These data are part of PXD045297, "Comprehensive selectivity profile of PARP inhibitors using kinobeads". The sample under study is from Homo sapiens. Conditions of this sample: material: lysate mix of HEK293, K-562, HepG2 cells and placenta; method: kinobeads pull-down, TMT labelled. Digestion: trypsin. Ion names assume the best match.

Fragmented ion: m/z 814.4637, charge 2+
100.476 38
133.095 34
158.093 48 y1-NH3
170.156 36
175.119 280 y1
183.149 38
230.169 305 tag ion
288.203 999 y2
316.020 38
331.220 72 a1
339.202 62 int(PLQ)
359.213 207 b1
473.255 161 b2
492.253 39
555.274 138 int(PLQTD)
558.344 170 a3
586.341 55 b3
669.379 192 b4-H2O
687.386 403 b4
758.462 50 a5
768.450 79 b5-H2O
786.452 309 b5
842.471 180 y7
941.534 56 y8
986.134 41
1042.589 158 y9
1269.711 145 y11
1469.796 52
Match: [+229.1629]-ENITVPLQTDLR
P(correct): 0.99
Theoretical neutral mass: 1626.9144 Da; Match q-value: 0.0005; Protein: Serine/threonine-protein kinase/endoribonuclease IRE1 (ERN1, O75460); Residues: 876-887; Organism: Homo sapiens; Order not shown by the fragments: P6-D10